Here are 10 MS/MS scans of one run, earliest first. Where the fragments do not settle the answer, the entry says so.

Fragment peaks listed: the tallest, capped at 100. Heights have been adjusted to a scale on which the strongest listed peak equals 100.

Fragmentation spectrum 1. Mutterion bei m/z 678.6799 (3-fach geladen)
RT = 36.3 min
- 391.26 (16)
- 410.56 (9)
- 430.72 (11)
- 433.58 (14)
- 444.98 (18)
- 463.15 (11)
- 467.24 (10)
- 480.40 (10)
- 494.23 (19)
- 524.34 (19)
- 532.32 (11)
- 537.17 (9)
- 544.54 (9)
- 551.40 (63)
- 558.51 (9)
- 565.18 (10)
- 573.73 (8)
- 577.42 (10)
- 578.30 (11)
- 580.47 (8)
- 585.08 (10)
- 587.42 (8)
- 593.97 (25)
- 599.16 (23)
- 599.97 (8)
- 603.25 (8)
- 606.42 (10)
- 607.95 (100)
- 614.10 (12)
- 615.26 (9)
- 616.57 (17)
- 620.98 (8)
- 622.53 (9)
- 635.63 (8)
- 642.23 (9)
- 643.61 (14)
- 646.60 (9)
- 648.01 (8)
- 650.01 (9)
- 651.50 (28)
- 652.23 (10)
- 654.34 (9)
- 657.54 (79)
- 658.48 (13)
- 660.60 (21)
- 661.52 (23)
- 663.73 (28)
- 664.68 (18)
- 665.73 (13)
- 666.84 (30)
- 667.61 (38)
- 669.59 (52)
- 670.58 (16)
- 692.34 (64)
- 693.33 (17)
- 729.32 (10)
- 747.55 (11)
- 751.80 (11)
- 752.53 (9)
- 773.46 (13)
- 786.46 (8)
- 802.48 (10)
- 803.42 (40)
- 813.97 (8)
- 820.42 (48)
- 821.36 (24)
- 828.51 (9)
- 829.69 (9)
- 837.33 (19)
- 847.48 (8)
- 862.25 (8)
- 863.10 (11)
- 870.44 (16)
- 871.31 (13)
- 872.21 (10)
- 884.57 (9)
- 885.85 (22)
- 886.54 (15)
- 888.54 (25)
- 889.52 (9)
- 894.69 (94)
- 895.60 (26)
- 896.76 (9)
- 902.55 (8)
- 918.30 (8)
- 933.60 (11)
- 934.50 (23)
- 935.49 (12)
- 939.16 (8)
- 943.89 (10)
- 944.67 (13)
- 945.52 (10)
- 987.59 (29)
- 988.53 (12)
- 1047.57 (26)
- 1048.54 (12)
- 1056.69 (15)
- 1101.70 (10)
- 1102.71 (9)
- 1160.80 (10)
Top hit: M[+15.9949]VDGIRSLVNLQN[+0.9840]NSQTK (0.55) / M[+15.9949]VDGIRSLVNLQNN[+0.9840]SQTK (0.40)
The fragments leave the site open.
Species: Bacillus subtilis
Explained peaks for the first candidate: 607.95 [b11^2+]; 894.69 [y16^2+]; 692.34 [y6]; 551.40 [b10^2+]; 820.42 [y7]; 803.42 [y7-17]; 987.59 [b9]; 1047.57 [y9]; 888.54 [b8]; 821.36 [y7 M+1]; 524.34 [y9^2+]; 444.98 [b8^2+]; 693.33 [y6 M+1]; 988.53 [b9 M+1]; 1048.54 [y9 M+1]; 933.60 [y8]; 532.32 [b5]; 1101.70 [b10]; 577.42 [y5]; 889.52 [b8 M+1]; 1102.71 [b10 M+1]; 786.46 [b14^2+]

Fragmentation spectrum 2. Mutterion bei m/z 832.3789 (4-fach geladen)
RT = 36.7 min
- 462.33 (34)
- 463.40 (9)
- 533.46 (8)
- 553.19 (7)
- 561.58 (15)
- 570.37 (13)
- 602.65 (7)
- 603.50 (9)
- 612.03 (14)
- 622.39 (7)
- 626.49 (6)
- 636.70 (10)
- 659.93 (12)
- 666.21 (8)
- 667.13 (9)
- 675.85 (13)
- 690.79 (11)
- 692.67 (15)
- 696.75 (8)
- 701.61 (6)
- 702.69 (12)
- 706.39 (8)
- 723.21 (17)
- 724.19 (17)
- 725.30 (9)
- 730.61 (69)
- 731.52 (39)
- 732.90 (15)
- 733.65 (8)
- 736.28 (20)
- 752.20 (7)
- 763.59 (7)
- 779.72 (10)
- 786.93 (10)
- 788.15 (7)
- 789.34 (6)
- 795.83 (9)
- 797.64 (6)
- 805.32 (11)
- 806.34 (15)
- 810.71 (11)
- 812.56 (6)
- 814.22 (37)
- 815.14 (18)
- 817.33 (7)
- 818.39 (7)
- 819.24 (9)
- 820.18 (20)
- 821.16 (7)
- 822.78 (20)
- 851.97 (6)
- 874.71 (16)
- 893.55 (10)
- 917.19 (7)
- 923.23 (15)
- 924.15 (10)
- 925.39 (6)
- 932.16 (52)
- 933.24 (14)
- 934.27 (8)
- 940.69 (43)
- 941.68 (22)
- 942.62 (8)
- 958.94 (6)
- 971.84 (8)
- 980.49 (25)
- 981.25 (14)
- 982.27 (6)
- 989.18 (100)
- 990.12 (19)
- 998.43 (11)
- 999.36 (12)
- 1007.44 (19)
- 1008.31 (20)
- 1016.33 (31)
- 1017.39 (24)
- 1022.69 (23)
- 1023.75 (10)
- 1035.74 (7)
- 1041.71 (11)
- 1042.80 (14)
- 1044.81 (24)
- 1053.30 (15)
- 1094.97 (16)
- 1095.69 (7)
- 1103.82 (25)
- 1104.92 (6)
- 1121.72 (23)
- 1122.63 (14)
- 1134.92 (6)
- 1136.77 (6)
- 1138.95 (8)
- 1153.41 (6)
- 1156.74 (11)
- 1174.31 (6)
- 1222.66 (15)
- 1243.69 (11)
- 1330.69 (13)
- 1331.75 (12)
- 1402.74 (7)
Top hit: SLNRMQYEVTQNNGTEPPFQN[+0.9840]EYWDHK (0.35) / SLNRMQYEVTQNNGTEPPFQ[+0.9840]NEYWDHK (0.30)
The fragments leave the site open.
Explained peaks for the first candidate: 989.18 [y16^2+]; 730.61 [b6]; 932.16 [y15^2+]; 731.52 [b6 M+1]; 1121.72 [b9]; 1022.69 [b8]; 1222.66 [b10]; 1053.30 [y17^2+]; 612.03 [b10^2+]; 1122.63 [b9 M+1]; 1023.75 [b8 M+1]; 893.55 [b7]; 602.65 [b5]; 1153.41 [y19^2+]

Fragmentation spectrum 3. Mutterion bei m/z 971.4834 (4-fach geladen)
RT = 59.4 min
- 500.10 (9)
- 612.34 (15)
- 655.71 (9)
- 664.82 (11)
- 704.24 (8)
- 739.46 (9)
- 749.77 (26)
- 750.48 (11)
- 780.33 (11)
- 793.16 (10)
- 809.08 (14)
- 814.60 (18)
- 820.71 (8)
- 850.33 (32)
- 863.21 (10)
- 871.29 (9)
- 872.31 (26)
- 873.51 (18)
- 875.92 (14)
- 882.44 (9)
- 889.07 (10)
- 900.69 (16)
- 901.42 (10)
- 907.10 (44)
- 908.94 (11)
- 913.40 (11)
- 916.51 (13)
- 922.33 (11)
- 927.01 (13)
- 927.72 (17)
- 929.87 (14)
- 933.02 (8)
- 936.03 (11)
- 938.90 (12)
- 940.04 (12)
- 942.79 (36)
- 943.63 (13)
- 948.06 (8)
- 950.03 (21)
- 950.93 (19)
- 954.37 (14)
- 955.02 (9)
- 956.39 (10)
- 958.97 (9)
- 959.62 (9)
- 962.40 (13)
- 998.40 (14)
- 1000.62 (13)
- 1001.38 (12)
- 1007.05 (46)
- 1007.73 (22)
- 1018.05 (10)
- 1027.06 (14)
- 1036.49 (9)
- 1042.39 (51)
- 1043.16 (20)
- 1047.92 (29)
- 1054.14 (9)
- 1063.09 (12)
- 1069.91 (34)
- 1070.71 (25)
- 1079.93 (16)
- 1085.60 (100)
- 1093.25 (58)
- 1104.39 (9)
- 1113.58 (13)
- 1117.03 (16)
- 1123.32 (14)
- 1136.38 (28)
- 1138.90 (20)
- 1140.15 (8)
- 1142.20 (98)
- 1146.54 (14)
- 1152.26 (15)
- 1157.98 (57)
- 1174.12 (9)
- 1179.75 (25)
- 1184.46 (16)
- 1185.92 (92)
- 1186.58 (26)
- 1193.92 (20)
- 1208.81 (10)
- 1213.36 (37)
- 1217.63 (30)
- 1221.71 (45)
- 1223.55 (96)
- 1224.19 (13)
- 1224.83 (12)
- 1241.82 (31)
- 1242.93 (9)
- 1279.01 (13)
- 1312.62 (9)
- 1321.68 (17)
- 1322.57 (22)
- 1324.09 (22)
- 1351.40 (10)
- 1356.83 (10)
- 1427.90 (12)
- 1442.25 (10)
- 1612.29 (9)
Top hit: SQLMGIITRLQSLQETAEAANEPMQRYFEVN[+0.9840]GEK (0.75) / SQLMGIITRLQSLQETAEAANEPMQ[+0.9840]RYFEVNGEK (0.10)
The fragments leave the site open.
Species: Bacillus subtilis
Explained peaks for the first candidate: 1142.20 [y30^3+ or y9]; 1223.55 [y32^3+]; 1185.92 [y31^3+]; 1093.25 [y19^2+]; 1157.98 [y20^2+]; 1042.39 [y18^2+]; 1007.05 [y17^2+]; 1221.71 [y21^2+]; 907.10 [y15^2+]; 942.79 [y16^2+]; 1069.91 [b28^3+]; 850.33 [b15^2+]; 1241.82 [b23^2+ or b11]; 1321.68 [y23^2+]; 900.69 [b16^2+]; 1113.58 [b10]; 1000.62 [b9 or b18^2+]; 936.03 [b17^2+]; 1442.25 [y25^2+]

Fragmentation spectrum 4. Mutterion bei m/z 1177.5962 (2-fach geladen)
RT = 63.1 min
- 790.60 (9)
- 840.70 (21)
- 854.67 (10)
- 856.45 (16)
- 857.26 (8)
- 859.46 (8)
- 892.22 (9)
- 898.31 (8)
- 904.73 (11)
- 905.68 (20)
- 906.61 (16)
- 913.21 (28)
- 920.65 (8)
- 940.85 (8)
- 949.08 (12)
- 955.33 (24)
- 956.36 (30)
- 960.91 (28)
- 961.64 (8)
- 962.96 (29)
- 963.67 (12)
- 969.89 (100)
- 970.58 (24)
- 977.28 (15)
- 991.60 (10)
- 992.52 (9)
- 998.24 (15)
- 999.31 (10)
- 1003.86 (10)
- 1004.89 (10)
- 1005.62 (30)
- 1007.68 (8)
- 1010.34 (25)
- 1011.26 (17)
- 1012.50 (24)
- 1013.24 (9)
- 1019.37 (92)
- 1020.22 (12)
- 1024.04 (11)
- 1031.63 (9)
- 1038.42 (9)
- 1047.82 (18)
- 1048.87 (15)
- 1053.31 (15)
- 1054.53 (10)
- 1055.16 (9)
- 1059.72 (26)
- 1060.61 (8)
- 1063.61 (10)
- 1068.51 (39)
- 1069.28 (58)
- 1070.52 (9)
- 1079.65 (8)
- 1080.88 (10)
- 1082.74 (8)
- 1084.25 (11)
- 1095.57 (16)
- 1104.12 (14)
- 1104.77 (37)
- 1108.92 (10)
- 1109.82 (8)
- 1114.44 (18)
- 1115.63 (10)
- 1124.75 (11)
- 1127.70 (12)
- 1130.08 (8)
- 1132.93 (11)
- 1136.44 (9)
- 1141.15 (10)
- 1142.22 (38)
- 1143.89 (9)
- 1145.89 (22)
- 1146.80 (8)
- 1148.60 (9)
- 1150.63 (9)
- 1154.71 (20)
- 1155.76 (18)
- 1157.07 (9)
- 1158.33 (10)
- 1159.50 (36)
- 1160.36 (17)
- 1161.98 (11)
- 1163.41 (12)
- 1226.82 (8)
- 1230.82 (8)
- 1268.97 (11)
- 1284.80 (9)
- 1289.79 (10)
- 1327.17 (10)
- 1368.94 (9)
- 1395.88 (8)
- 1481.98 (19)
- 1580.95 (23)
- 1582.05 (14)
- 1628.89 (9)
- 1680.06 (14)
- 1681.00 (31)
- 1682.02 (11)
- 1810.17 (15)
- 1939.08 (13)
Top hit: LLAN[+0.9840]TVIEDYRYEVEEVVAQ (0.85)
Elemental formula: C105H164N24O37
Species: Bacillus subtilis
Residues whose order the peaks leave open: L1-I7, E8-D9, Y10-R11, Y12-V14
Explained peaks: 969.89 [b16^2+]; 1019.37 [b17^2+]; 1069.28 [b18^2+]; 1104.77 [b19^2+]; 1681.00 [b14]; 970.58 [b9]; 1939.08 [b16]; 1682.02 [b14 M+1]; 1289.79 [b11]; 1628.89 [y13]

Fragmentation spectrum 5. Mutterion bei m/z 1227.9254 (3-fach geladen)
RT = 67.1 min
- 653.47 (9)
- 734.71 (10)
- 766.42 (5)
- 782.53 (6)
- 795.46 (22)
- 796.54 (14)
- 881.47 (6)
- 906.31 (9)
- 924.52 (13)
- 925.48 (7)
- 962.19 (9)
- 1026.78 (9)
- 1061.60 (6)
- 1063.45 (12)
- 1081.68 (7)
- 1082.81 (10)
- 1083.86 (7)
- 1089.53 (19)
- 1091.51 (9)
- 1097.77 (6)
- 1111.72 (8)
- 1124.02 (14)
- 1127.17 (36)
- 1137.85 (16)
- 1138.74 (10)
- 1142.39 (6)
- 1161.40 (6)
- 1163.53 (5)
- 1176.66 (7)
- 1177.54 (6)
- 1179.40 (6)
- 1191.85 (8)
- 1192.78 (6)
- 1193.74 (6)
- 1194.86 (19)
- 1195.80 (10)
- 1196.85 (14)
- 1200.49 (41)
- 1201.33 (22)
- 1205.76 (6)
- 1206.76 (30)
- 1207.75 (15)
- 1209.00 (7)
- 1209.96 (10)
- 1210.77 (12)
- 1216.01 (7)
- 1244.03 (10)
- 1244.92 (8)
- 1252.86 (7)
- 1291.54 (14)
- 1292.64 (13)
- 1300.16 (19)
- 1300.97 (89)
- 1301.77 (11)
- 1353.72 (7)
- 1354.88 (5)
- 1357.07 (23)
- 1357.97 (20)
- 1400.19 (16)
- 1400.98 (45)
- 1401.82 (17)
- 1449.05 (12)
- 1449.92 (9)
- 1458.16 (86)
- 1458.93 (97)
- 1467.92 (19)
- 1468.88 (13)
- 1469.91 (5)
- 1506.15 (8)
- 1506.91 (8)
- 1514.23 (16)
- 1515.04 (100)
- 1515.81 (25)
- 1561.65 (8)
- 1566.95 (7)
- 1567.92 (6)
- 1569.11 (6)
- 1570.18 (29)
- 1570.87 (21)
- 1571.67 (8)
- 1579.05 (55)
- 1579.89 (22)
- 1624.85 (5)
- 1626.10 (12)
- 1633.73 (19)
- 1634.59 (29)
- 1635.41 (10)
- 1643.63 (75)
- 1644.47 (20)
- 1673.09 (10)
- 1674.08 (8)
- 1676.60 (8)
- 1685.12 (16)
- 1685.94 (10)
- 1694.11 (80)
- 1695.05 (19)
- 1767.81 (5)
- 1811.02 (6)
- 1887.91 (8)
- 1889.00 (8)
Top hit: M[+15.9949]FTEQLDSIISFAEELN[+0.9840]EVNTDNVEPTTHVLK with an M+1 precursor (0.90)
Elemental formula: C160H250N38O59S
Species: Bacillus subtilis
Residues whose order the peaks leave open: M1-F2, E14-L16, N17-E18, T21-D22, N23-V24, P26-K32
Explained peaks: 1515.04 [y27^2+]; 1300.97 [y23^2+]; 1458.16 [y26^2+]; 1694.11 [y30^2+]; 1643.63 [y29^2+]; 1579.05 [y28^2+]; 1400.98 [y25^2+]; 1200.49 [y21^2+]; 1127.17 [y20^2+]; 1357.07 [y24^2+]; 795.46 [y7]; 1467.92 [y13]; 1137.85 [y10]; 796.54 [y7 M+1]; 1468.88 [y13 M+1]; 924.52 [y8]; 1063.45 [b9-18]; 1244.03 [y22^2+]; 1138.74 [y10 M+1]; 1091.51 [y19^2+]; 1353.72 [y12]; 1566.95 [y14]; 1176.66 [b10-18]; 925.48 [y8 M+1]; 1081.68 [b9]; 1811.02 [y16]; 1567.92 [y14 M+1]; 881.47 [b7]; 766.42 [b6]; 1354.88 [y12 M+1]

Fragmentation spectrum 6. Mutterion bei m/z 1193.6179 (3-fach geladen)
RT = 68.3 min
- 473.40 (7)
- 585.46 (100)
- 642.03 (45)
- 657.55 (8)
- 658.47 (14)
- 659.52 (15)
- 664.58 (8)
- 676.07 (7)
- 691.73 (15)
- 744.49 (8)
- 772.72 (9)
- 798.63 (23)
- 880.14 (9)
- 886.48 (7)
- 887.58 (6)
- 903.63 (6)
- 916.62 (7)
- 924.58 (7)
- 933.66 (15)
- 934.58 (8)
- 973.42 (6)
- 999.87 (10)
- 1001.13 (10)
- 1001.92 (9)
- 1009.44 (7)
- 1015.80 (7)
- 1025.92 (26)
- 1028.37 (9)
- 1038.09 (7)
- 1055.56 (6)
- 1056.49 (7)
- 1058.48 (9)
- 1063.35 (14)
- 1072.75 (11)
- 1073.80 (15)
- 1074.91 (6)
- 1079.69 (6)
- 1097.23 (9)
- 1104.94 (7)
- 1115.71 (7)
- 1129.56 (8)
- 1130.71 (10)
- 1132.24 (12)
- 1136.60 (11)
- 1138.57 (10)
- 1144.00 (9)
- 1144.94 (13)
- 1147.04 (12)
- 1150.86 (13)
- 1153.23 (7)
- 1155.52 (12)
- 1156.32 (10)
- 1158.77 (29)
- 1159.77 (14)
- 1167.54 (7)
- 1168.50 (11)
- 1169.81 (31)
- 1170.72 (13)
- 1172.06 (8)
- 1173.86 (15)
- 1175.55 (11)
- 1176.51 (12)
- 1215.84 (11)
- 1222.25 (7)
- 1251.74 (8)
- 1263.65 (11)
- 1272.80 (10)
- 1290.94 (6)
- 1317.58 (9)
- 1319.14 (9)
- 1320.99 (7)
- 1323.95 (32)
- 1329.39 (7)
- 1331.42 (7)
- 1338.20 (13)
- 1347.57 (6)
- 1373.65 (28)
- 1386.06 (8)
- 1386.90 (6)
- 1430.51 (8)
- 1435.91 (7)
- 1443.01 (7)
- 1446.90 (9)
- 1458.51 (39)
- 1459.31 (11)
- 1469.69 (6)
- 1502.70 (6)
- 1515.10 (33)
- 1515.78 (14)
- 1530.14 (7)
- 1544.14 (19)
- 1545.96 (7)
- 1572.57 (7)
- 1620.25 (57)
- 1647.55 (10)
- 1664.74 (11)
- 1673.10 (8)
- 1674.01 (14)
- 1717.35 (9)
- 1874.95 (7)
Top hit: LNIPIIGIVDTNC[+47.9847]DPDEIDVVIPANDDAIRAVK (0.85)
Elemental formula: C154H256N40O55S
Species: Bacillus subtilis
Residues whose order the peaks leave open: L1-I3, P4-I5, G7-I8, D10-T11, C13-D14, P15-I18, D19-V20, A24-D27, A28-I29, R30-V32
Explained peaks: 585.46 [y11^2+]; 1620.25 [y30^2+]; 642.03 [y12^2+]; 1458.51 [y27^2+]; 1515.10 [y28^2+]; 1323.95 [y24^2+]; 1169.81 [y11]; 1158.77 [y21^2+]; 1373.65 [y25^2+]; 1025.92 [y19^2+]; 798.63 [y15^2+]; 691.73 [y13^2+]; 933.66 [b9]; 1170.72 [y11 M+1]; 1215.84 [y22^2+]; 1263.65 [b12]; 1072.75 [y10]; 1717.35 [b32^2+]; 772.72 [y21^3+ or y7]; 657.55 [y6]; 664.58 [b6]; 934.58 [b9 M+1]; 916.62 [b9-17]; 473.40 [y4]; 1055.56 [y10-17]

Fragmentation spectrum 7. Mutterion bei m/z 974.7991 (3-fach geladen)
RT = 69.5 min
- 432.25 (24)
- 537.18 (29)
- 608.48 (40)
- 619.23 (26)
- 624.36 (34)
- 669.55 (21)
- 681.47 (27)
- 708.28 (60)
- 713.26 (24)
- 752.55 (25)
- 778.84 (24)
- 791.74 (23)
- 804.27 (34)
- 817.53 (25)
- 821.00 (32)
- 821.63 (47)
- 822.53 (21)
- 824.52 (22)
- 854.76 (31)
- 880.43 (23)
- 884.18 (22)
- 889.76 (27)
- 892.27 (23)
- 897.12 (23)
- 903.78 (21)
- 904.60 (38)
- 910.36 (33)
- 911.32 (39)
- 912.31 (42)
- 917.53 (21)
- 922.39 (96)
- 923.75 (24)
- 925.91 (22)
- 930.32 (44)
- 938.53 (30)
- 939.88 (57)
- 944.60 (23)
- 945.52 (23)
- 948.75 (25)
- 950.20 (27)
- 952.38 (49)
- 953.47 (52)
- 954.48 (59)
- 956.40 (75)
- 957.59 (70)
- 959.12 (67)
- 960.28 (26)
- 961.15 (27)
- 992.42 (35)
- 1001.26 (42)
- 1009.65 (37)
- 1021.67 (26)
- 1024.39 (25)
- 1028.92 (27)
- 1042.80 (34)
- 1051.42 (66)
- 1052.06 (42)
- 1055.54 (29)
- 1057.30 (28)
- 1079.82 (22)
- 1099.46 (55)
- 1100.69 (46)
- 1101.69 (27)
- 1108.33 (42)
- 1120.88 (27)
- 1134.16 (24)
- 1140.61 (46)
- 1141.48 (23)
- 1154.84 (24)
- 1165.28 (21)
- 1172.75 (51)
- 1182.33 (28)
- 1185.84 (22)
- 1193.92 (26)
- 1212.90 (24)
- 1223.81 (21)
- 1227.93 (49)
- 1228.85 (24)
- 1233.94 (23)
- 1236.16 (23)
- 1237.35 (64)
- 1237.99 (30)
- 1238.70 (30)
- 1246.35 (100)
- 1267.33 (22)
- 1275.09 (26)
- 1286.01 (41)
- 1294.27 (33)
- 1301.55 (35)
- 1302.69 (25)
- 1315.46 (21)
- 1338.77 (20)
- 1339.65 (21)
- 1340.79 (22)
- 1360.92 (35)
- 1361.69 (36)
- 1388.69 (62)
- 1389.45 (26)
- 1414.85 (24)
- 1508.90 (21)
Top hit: [+57.0215]-FNIEFITPVDGAFLEYEQQSENFK (0.65)
Explained peaks: 1246.35 [y21^2+]; 922.39 [b7]; 1051.42 [y18^2+]; 1388.69 [b23^2+]; 708.28 [b5]; 1172.75 [y9]; 952.38 [y16^2+]; 821.63 [b6]; 1001.26 [y17^2+]; 1108.33 [y19^2+]; 1009.65 [y8]; 1361.69 [b12]; 1301.55 [y10]; 624.36 [y5]; 537.18 [y4]; 681.47 [b12^2+]; 1193.92 [b20^2+]; 948.75 [b16-18^2+]; 752.55 [y6]; 1414.85 [y11]; 432.25 [b3]; 880.43 [y7]; 1315.46 [b22^2+]; 1508.90 [b13]; 822.53 [b6 M+1]

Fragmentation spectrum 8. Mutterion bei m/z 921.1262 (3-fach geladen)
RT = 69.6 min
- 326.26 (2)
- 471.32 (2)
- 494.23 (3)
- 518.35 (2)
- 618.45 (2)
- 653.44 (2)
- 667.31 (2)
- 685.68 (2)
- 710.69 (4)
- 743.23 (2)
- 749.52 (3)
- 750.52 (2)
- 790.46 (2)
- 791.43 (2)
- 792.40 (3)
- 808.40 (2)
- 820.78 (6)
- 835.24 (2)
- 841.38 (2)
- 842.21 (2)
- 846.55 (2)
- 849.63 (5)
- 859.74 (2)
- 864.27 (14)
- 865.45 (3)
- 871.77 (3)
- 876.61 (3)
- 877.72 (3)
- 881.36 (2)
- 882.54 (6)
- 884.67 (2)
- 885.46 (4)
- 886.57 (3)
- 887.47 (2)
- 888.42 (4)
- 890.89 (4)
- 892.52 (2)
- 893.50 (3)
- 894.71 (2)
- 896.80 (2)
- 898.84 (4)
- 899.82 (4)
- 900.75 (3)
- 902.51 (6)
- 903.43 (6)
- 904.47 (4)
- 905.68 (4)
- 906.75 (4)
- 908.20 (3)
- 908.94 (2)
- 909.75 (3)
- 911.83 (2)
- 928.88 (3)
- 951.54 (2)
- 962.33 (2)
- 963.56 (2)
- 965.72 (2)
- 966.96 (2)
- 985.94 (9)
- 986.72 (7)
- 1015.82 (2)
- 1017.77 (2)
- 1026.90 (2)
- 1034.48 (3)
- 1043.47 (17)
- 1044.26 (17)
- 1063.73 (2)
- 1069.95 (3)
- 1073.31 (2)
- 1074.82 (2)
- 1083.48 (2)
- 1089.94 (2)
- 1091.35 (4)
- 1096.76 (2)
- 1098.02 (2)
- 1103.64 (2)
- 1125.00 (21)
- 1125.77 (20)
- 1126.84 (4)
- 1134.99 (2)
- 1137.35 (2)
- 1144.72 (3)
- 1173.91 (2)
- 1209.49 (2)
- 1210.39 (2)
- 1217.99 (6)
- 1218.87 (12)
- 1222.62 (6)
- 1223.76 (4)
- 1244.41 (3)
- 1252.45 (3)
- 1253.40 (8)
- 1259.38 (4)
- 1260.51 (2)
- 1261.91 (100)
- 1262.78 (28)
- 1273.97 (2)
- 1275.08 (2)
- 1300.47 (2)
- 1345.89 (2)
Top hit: [+27.9949]-VISWYDNESGYSNRVVDLAAYIAK (0.70) / VIS[+27.9949]WYDNESGYSNRVVDLAAYIAK (0.15)
The fragments leave the site open.
Species: Bacillus subtilis
Explained peaks for the first candidate: 1125.00 [y20^2+]; 1043.47 [y19^2+]; 864.27 [y16^2+]; 1218.87 [y11]; 985.94 [y18^2+]; 820.78 [y15^2+]; 710.69 [y13^2+]; 749.52 [y7]; 963.56 [y9]; 750.52 [y7 M+1]

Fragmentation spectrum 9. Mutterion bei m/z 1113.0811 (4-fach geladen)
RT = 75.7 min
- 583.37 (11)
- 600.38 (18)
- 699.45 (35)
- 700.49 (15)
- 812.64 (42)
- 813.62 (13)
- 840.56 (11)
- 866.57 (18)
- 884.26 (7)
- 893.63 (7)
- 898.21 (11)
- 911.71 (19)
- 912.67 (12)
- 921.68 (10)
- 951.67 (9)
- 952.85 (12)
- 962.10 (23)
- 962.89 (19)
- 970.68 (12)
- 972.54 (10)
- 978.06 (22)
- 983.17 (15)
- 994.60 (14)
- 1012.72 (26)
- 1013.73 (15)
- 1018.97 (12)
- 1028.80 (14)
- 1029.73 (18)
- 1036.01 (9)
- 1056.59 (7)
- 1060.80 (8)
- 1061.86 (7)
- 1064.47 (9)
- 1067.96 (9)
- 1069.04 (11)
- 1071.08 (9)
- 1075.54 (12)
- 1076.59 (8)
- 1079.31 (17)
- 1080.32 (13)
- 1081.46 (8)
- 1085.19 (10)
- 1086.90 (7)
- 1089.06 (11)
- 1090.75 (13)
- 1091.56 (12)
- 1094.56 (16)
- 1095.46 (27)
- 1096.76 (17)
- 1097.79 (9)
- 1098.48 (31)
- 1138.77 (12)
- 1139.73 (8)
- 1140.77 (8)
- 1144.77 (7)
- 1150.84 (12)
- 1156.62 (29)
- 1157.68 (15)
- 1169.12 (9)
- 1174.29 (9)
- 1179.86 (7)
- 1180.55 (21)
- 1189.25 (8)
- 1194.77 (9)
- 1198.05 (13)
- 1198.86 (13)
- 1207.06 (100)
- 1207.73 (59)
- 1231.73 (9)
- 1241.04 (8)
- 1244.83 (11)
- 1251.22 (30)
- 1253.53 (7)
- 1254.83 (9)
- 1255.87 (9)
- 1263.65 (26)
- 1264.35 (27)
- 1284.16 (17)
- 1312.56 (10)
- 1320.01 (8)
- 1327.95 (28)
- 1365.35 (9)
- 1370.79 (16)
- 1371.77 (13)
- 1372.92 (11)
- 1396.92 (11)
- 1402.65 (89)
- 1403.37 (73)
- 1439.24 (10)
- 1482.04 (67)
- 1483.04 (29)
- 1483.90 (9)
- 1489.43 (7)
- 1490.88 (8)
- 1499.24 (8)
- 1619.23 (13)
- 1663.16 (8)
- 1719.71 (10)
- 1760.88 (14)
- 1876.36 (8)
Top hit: PETIDQTNASVSQSQ[+0.9840]QDLIDQLLKPEVQESLTVLVDQLPK with an M+1 precursor (0.40) / PETIDQTNASVSQSQQ[+0.9840]DLIDQLLKPEVQ[+0.9840]ESLTVLVDQLPK (0.10) / PETIDQTNASVSQSQ[+0.9840]QDLIDQLLKPEVQ[+0.9840]ESLTVLVDQLPK (0.05) / PETIDQTNASVSQ[+0.9840]SQQDLIDQLLKPEVQ[+0.9840]ESLTVLVDQLPK (0.05)
Explained peaks for the first candidate: 1207.06 [b22^2+]; 812.64 [y7]; 699.45 [y6]; 1098.48 [y29^3+]; 1156.62 [b11]; 1327.95 [b24^2+]; 1012.72 [y9]; 1263.65 [b23^2+]; 962.10 [y17^2+]; 911.71 [y8]; 600.38 [y5]; 700.49 [y6 M+1]; 1013.73 [y9 M+1]; 1157.68 [b11 M+1]; 813.62 [y7 M+1]; 912.67 [y8 M+1]; 1150.84 [b21^2+]; 898.21 [y16^2+]; 583.37 [y5-17]; 1254.83 [b23-18^2+]; 1194.77 [y11-18]; 1086.90 [b20^2+]; 893.63 [y8-18]; 1253.53 [y22^2+]

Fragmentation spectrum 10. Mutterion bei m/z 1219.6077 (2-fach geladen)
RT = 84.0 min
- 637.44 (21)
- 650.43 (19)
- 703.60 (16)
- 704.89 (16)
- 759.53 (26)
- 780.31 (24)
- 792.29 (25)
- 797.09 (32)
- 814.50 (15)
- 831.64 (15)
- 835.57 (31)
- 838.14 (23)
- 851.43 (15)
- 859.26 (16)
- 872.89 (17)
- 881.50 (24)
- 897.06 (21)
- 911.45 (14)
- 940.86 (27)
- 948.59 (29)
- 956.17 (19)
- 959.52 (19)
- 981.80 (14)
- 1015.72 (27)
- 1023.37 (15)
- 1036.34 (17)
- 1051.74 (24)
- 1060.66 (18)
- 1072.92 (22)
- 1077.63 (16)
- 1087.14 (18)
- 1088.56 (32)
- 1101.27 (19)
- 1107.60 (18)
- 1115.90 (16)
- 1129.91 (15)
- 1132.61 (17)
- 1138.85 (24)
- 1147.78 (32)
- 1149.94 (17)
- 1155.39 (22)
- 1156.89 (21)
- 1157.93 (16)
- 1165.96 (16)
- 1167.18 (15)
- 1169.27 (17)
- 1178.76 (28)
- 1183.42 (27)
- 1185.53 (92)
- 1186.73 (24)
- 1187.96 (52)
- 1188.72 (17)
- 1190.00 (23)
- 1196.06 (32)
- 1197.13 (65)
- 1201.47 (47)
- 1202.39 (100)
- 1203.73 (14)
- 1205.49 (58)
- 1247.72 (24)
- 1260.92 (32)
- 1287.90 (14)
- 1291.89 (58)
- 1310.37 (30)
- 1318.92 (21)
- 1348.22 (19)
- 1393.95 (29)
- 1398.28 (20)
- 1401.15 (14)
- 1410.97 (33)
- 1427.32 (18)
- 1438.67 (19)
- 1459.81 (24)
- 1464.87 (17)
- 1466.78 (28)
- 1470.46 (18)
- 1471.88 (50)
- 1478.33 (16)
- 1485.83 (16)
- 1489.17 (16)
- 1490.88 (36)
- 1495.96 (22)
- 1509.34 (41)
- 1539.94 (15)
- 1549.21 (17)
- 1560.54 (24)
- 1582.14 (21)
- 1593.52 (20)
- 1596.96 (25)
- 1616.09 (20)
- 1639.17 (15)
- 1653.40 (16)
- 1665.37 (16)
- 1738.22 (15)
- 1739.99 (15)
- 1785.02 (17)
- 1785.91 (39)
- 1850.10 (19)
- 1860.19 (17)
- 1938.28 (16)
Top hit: [+57.0215]-LAAEAGETVTFEDVLFVGGDNVK (0.35)
Explained peaks: 1291.89 [y12]; 1490.88 [b14]; 1147.78 [b11]; 835.57 [y8]; 948.59 [y9]; 881.50 [b9-18]; 1850.10 [b17]; 1639.17 [y15]; 1539.94 [y14]; 1739.99 [y16]

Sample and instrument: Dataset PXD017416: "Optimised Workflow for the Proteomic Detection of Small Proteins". Sample species: Bacillus subtilis subsp. subtilis str. 168. Experimental condition: strain: 168 trp+; material: cells (intracellular proteins); extract: Lys-C digest; method: LTQ Orbitrap Elite, CID. Fragmentation | CID. Fragment tolerance: 0.5 m/z.